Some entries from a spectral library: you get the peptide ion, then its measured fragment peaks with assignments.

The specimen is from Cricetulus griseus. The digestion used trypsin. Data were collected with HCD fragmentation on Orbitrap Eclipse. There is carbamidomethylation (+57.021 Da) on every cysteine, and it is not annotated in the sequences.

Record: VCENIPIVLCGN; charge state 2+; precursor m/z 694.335
1244.583, 30.3
1105.559, 82.0
1100.513, 41.1
1099.519, 33.6
1045.615, 40.8
962.469, 43.9
932.530, 90.0
925.468, 37.6
901.440, 37.1
895.423, 62.1
831.490, 25.2
828.388, 37.3
826.411, 30.5 (b7)
772.401, 100.0 (y7)
726.361, 32.5
676.312, 36.0
672.310, 24.1
669.331, 24.3
622.781, 30.9
616.274, 90.0 (b5)
588.279, 34.8 (a5)
583.315, 24.8
571.253, 26.9
562.263, 36.3 (y5)
553.281, 25.6
517.208, 39.7 (int(CENI))
503.191, 31.7 (b4)
489.217, 33.0
472.274, 33.6
463.194, 52.9 (y4)
448.719, 42.8
448.220, 25.3
423.296, 23.7 (int(IPIV))
414.227, 24.6
404.124, 31.1 (int(CEN))
373.187, 24.0 (int(VLC))
350.113, 94.8 (y3)
344.198, 25.1
344.145, 49.7
341.218, 32.4
310.213, 58.6 (int(PIV))
304.165, 53.4
274.122, 52.8
260.106, 43.6 (b2)
246.182, 23.7
245.132, 68.4
237.125, 40.3
228.133, 66.3
227.102, 43.1
218.059, 34.3
217.137, 31.7
215.138, 28.0
215.103, 70.8
211.144, 54.5
201.123, 47.3
199.109, 25.8
190.083, 37.7 (y2)
187.108, 40.8
185.164, 26.0
183.150, 53.4
175.119, 36.4
173.055, 27.4 (y2-NH3)
159.092, 28.2
147.113, 36.3
Est. probability: 0.99

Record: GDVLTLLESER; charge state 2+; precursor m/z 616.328
1193.652, 7.9
960.529, 29.3 (y8)
874.447, 35.1
858.435, 7.8
849.473, 11.8
847.450, 100.0 (y7)
825.919, 19.2
812.407, 7.9
776.391, 13.1
775.879, 7.5
760.419, 16.9
746.922, 7.4
746.403, 41.1 (y6)
633.320, 56.5 (y5)
581.327, 8.9 (b6-H2O)
561.297, 7.8
559.284, 17.6
520.238, 37.3 (y4)
468.244, 10.1 (b5-H2O)
440.241, 5.8
423.217, 7.5
391.193, 24.8 (y3)
389.219, 6.8
357.214, 8.4
272.124, 59.5 (b3)
244.130, 9.7 (a3)
226.118, 6.4
215.139, 9.2 (int(LT))
213.161, 6.1 (int(VL))
212.172, 7.3
212.102, 13.8
197.129, 10.2 (int(LT-H2O))
187.144, 7.9 (int(LT-CO))
175.119, 20.4 (y1)
173.055, 9.8 (b2)
169.133, 10.7
159.092, 19.2
147.112, 7.5
136.075, 16.8
129.102, 15.1
Est. probability: 0.99